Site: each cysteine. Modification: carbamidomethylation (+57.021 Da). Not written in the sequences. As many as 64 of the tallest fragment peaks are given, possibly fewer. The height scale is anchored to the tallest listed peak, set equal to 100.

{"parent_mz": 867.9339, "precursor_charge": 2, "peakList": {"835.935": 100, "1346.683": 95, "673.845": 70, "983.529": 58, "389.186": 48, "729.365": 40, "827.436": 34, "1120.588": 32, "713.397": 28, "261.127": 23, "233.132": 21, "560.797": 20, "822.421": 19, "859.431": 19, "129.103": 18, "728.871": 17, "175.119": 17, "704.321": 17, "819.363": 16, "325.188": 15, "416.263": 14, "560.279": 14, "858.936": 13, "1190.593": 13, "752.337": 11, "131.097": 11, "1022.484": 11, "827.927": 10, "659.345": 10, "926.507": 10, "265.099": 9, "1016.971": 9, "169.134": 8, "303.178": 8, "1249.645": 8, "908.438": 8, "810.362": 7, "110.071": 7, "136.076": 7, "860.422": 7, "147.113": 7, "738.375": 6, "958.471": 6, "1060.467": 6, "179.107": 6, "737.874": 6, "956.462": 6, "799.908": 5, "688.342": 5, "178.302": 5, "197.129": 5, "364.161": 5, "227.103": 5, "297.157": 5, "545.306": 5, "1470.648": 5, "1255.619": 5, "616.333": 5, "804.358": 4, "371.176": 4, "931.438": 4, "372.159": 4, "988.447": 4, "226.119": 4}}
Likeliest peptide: M[Oxidation]LQPEHGVNPAEIQR (0.99)
Calculated mass: 1733.8519 Da; Precursor error: +0.8 ppm; Intensity explained: 76%; Neutral mass: 1733.853 Da; Order taken from the database: M1-L2, P4-E5, P10-A11
Fragment matches:
110.071: immonium H
175.119: y1
197.129: b2-CH4SO
226.119: internal-QP
227.103: internal-PE
233.132: a2
261.127: b2
303.178: y2
325.188: b3-CH4SO
364.161: internal-PEH
371.176: b3-H2O
372.159: b3-NH3
389.186: b3
416.263: y3
545.306: y4
560.797: y10++
673.845: y12++
688.342: b6-CH4SO
713.397: y6
728.871: y13-H2O++
729.365: y13-NH3++
737.874: y13++
738.375: y13++ iso1
752.337: b6
827.436: y7
835.935: precursor-CH4SO++
858.936: precursor-H2O++
859.431: precursor-H2O++ iso1
908.438: b8
926.507: y8
958.471: b9-CH4SO
983.529: y9
1022.484: b9
1120.588: y10
1255.619: b12-CH4SO
1346.683: y12

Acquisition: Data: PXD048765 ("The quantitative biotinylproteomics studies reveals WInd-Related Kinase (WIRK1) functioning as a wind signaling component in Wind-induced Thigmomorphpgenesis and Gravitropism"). In terms of species, the sample is from Arabidopsis thaliana. Experimental condition: material: aerial parts; treatment: wind 4 m/s for 5 min; genotype: MKK1-TurboID transgenic. Measurements were performed with Orbitrap Fusion Lumos as the instrument.